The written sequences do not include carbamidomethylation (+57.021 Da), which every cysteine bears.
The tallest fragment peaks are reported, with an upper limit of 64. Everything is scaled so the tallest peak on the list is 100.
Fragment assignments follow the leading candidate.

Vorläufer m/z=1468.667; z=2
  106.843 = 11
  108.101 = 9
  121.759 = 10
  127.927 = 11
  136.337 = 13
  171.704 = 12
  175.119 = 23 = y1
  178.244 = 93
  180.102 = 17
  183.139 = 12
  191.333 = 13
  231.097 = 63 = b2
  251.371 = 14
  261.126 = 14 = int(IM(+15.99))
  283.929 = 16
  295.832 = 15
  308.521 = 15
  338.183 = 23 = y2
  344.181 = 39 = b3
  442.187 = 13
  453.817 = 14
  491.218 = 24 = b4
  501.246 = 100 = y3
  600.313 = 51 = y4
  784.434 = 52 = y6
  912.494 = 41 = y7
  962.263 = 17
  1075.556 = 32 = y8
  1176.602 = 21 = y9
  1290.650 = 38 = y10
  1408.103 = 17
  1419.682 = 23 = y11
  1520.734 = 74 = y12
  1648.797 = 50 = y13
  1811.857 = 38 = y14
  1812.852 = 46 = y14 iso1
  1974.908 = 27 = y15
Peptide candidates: {"TEIM(+15.99)PTEGSYYQTENTYQALVYYR": "secure"}
Mods: oxidation on M4
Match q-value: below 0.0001
Neutral mass: 2935.319 Da

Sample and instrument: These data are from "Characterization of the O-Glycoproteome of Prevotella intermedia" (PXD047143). Sample origin: Prevotella intermedia ATCC 25611 = DSM 20706. Recorded for this sample: strain: ATCC 25611. Digestion enzyme: trypsin. The mass spectrometer was Orbitrap Fusion Lumos.